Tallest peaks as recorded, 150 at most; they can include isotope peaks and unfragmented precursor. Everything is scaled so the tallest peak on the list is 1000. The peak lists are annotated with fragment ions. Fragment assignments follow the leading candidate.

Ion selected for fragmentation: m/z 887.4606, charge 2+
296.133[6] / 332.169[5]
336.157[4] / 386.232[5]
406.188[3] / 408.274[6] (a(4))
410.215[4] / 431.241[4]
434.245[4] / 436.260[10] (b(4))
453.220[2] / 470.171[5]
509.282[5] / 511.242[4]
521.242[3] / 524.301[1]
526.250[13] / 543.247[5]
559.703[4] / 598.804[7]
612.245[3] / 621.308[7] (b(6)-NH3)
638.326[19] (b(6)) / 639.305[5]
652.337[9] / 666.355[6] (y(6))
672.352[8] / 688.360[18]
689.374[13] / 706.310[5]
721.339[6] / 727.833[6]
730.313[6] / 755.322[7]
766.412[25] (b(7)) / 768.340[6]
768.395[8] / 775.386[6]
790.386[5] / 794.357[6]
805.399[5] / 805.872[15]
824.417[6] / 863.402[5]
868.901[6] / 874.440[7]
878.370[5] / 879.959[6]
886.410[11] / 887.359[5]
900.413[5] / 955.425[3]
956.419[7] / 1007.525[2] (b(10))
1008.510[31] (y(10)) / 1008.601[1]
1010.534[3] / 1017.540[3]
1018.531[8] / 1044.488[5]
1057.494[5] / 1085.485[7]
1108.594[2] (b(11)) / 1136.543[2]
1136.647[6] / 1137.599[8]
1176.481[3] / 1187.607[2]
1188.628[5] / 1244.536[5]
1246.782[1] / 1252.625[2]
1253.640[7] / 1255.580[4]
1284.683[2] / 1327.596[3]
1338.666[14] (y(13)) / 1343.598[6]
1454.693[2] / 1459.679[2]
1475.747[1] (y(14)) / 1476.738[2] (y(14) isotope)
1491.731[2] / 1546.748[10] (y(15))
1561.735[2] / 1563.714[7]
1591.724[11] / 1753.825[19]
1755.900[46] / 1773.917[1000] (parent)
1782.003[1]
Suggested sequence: KVAHSDKPGSTSAVSFR
Conf.: tentative
Alternative assignments: -
Observed mass: 1772.907 Da

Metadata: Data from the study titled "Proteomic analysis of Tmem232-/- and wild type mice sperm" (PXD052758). Species of origin: Mus musculus. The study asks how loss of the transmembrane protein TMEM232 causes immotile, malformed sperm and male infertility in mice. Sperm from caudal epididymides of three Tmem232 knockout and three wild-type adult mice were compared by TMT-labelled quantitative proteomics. Enzyme: trypsin. The instrument used was timsTOF Pro. The software merged each recognised isotope cluster into one peak at charge 1.